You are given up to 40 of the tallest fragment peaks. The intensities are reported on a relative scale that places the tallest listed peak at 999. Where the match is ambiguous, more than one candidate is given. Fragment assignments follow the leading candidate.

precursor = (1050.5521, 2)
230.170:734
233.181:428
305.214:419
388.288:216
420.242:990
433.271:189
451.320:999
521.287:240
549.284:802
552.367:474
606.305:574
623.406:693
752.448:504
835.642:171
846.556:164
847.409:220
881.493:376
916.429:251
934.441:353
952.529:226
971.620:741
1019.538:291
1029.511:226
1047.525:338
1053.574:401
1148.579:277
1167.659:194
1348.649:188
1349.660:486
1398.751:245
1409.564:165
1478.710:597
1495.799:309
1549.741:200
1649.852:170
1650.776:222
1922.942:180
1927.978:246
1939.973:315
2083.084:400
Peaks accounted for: {"451.320": "y(1)", "552.367": "y(2)", "623.406": "y(3)", "752.448": "y(4)", "881.493": "y(5)", "952.529": "y(6)", "1053.574": "y(7)", "420.242": "b(1)", "549.284": "b(2)", "606.305": "b(3)", "847.409": "b(6)", "934.441": "b(7)", "1047.525": "b(8)", "1148.579": "b(9)", "1348.649": "b(11)", "916.429": "b(7)-H2O", "1029.511": "b(8)-H2O", "521.287": "a(2)", "1019.538": "a(8)", "305.214": "whole tag"}
Call: (tmtpro)-DEGPGSSITAEEATK(tmtpro)
Chance of being right: 0.99
Modifications: a TMTpro tag on the N-terminus and a TMTpro tag on K15; Precursor mass error: +0.8 ppm; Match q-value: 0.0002; Protein match: X-ray repair cross-complementing protein 5 (Xrcc5, P27641); Species: Mus musculus

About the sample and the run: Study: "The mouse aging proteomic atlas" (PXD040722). This sample is of Mus musculus origin. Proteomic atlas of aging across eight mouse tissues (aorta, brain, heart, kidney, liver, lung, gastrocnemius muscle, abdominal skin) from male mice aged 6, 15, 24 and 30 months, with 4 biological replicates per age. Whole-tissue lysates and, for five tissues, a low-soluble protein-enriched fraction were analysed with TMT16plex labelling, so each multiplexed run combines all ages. Experimental condition: strain: C57BL/6J; genotype: wild type; mixed in run: ages 6, 15, 24 and 30 months. Digestion enzyme: trypsin. Instrument for these spectra: Orbitrap Fusion Lumos.